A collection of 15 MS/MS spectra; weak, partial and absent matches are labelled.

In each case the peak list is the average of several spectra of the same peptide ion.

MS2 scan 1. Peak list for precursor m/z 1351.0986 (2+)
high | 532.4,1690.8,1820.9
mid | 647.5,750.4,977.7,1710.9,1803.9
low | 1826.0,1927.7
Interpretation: FYNLDDIIQDEETNDDNDPFIR, low, 60% / anything else, low, 40%
Matched peaks:
532.4,y4
647.5,y5
750.4,b6-H2O
977.7,b8-NH3
1690.8,y14-NH3
1710.9,b14
1803.9,y15-NH3
1820.9,y15
1826.0,b15

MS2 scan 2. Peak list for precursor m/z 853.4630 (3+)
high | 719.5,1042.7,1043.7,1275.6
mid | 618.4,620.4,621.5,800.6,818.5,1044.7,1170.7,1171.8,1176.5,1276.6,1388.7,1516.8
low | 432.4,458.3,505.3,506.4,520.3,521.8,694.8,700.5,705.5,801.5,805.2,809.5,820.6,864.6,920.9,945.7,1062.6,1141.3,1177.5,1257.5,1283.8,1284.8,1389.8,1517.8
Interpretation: TGTISNMIDENVIQPLLVTSTAIK, fairly high, 90%
Matched peaks:
432.4,y4
620.4,y6
621.5,y6 13C
694.8,b13++
705.5,b7
719.5,y7
818.5,b8
920.9,b17++
945.7,y9
1042.7,y10
1043.7,y10 13C
1062.6,b10
1170.7,y11
1171.8,y11 13C
1176.5,b11
1177.5,b11 13C
1257.5,b12-H2O
1275.6,b12
1276.6,b12 13C
1283.8,y12
1284.8,y12 13C
1388.7,b13
1389.8,b13 13C
1516.8,b14
1517.8,b14 13C

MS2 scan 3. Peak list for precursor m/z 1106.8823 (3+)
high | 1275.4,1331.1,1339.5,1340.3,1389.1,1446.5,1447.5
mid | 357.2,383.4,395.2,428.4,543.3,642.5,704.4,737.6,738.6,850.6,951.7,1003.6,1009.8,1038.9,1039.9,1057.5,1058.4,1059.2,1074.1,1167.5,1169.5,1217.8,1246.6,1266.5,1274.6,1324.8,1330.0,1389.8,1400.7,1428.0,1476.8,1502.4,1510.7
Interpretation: SVIQDVENTESVTEEIAEVDKSVIEEAVEK, fairly high, 90%
Matched peaks:
357.2,y3-H2O
428.4,b4
543.3,b5
642.5,b6
704.4,y6
1003.6,y9
1009.8,y18++
1167.5,y21++
1217.8,y22++
1246.6,y11
1274.6,y23++
1339.5,y24++
1389.1,y25++
1446.5,y26++
1510.7,y27++

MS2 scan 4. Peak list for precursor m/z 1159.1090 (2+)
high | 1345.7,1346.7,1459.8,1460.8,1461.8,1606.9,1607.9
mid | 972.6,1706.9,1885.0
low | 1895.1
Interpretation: NLPVSTVFNPNEMIDVISVTK, low, 60% / anything else, low, 40%
Matched peaks:
972.6,b9
1345.7,y12
1346.7,y12 13C
1459.8,y13
1460.8,y13 13C
1606.9,y14
1607.9,y14 13C

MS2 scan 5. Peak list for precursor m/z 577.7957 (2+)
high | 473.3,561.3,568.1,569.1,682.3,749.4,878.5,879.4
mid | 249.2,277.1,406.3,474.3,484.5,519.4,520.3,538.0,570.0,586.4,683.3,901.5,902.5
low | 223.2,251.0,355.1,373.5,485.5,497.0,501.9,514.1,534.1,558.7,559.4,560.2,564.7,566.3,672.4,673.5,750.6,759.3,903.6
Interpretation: YIEYIPNSR, high, 99%
Matched peaks:
249.2,a2
277.1,b2
406.3,b3
473.3,y4
474.3,y4 13C
569.1,parent-H2O++
586.4,y5
682.3,b5
683.3,b5 13C
749.4,y6
750.6,y6 13C
878.5,y7
879.4,y7 13C

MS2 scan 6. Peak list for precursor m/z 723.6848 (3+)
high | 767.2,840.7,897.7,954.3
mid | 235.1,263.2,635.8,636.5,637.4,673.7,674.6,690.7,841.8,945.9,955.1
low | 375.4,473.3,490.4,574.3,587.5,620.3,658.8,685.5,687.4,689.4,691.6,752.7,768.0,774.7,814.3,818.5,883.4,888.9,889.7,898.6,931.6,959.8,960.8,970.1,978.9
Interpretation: YVINFDFPNQIEDYVHR, high, 99%
Matched peaks:
235.1,a2
263.2,b2
490.4,b4
574.3,y4
587.5,y9++
635.8,y10++
689.4,y5
767.2,y12++
818.5,y6
840.7,y13++
897.7,y14++
931.6,y7
954.3,y15++

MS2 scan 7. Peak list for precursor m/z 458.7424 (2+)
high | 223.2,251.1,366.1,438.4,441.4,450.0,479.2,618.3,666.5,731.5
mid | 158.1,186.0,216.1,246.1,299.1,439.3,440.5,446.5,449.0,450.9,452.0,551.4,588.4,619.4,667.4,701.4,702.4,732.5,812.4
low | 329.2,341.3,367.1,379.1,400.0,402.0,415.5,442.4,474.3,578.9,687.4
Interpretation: SYDIPPPK, high, 99%
Matched peaks:
223.2,a2
251.1,b2
341.3,y3
366.1,b3
367.1,b3 13C
415.5,y7++
438.4,y4
439.3,y4 13C
450.0,parent-H2O++
479.2,b4
551.4,y5
666.5,y6
667.4,y6 13C
812.4,y7-NH3

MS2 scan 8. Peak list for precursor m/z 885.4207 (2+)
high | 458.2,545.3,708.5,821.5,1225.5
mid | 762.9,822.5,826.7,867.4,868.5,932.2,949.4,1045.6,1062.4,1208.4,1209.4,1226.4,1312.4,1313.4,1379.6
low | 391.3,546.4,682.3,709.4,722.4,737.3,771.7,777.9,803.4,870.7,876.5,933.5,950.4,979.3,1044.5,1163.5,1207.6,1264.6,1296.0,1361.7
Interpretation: NLYDTDNIIYSPEGR, high, 99%
Matched peaks:
391.3,b3
458.2,y4
545.3,y5
546.4,y5 13C
708.5,y6
709.4,y6 13C
722.4,b6
762.9,y13-H2O++
803.4,y7-H2O
821.5,y7
822.5,y7 13C
876.5,parent-H2O++
932.2,b8-NH3
949.4,b8
950.4,b8 13C
1044.5,b9-H2O
1045.6,b9-NH3
1062.4,b9
1163.5,y10
1207.6,b10-H2O
1208.4,b10-NH3
1209.4,b10-NH3 13C
1225.5,b10
1226.4,b10 13C
1264.6,y11
1312.4,b11
1313.4,b11 13C
1361.7,y12-H2O
1379.6,y12

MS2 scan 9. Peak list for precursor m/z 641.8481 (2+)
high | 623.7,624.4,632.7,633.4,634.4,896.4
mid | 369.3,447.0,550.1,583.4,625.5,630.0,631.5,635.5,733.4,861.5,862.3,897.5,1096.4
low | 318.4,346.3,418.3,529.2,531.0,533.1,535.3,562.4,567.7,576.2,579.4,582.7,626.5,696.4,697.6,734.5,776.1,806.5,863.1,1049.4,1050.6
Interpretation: VSSIYVSEIASK, high, 99%
Matched peaks:
369.3,b4-H2O
418.3,y4
529.2,y5-H2O
550.1,b5
583.4,y11-H2O++
632.7,parent-H2O++
733.4,y7
734.5,y7 13C
896.4,y8
897.5,y8 13C
1049.4,b10
1096.4,y10

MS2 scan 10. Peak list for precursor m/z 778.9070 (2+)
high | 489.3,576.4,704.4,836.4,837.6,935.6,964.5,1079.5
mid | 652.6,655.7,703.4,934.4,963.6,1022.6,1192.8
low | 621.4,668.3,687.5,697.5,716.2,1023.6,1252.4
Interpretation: SNYLGSVFLSSNIR, high, 99%
Matched peaks:
489.3,y4
576.4,y5
703.4,b7-H2O
704.4,b7-NH3
836.4,y7
935.6,y8
963.6,b9-H2O
964.5,b9-NH3
1022.6,y9
1023.6,y9 13C
1079.5,y10
1192.8,y11

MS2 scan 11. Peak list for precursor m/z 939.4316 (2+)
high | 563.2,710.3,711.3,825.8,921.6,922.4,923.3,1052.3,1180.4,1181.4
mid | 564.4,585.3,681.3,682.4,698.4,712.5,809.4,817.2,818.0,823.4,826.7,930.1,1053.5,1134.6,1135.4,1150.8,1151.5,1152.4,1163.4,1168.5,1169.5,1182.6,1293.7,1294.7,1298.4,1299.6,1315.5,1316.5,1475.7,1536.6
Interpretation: NINNEIQNDIFC[Carbamidomethyl]NNR, high, 99%
Matched peaks:
563.2,y4
564.4,y4 13C
585.3,b5
681.3,b6-NH3
682.4,b6-NH3 13C
698.4,b6
710.3,y5
711.3,y5 13C
809.4,b7-NH3
823.4,y6
825.8,y13++
922.4,b8-H2O
1052.3,y8
1053.5,y8 13C
1151.5,b10-NH3
1152.4,b10-NH3 13C
1163.4,y9-NH3
1168.5,b10
1169.5,b10 13C
1180.4,y9
1181.4,y9 13C
1293.7,y10
1294.7,y10 13C
1315.5,b11
1316.5,b11 13C
1475.7,b12
1536.6,y12

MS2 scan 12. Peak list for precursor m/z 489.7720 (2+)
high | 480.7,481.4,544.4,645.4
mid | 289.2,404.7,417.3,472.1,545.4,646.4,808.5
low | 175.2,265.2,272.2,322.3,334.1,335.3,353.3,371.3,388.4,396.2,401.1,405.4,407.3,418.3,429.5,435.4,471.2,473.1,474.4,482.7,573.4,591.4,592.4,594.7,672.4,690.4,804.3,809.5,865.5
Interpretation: LGYTGVVNR, high, 99%
Matched peaks:
175.2,y1
272.2,y2-NH3
289.2,y2
334.1,b3
371.3,y3-NH3
404.7,y7++
407.3,a4
417.3,b4-H2O
418.3,b4-H2O 13C
435.4,b4
474.4,b5-H2O
480.7,parent-H2O++
544.4,y5
545.4,y5 13C
573.4,b6-H2O
591.4,b6
592.4,b6 13C
645.4,y6
646.4,y6 13C
672.4,b7-H2O
690.4,b7
804.3,b8
808.5,y7
809.5,y7 13C
865.5,y8

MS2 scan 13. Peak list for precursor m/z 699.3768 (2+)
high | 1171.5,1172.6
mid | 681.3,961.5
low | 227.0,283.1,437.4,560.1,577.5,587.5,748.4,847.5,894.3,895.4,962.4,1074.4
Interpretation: IIPLYFFNENK, fairly high, 90%
Matched peaks:
227.0,b2
437.4,b4
577.5,y9-H2O++
894.3,b7
895.4,b7 13C
961.5,y7
962.4,y7 13C
1074.4,y8
1171.5,y9
1172.6,y9 13C

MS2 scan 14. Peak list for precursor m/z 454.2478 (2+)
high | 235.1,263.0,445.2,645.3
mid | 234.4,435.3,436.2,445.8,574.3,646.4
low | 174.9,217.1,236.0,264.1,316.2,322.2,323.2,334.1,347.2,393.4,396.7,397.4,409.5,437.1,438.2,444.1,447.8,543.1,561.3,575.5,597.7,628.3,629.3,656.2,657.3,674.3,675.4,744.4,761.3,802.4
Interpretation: DFANIISK, high, 99%
Matched peaks:
217.1,y2-NH3
235.1,a2
263.0,b2
316.2,b3-H2O
334.1,b3
347.2,y3
396.7,y7++
445.2,parent-H2O++
561.3,b5
574.3,y5
628.3,y6-NH3
645.3,y6
646.4,y6 13C
656.2,b6-H2O
657.3,b6-NH3
674.3,b6
675.4,b6 13C
744.4,b7-NH3
761.3,b7

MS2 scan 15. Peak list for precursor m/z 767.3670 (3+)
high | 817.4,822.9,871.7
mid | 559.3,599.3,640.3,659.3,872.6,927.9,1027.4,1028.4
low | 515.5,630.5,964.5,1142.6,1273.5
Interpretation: SSSLALVGTNNNDPIFAYC[Carbamidomethyl]EK, fairly high, 90%
Matched peaks:
559.3,b6
599.3,y4
640.3,b7-H2O
817.4,y6
871.7,y15++
927.9,y16++
1027.4,y8
1142.6,y9
1273.5,b13

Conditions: Derived from Plasmodium falciparum. The peptide ions were fragmented by CID. Fragment masses are of low resolution, good to about 0.5 m/z.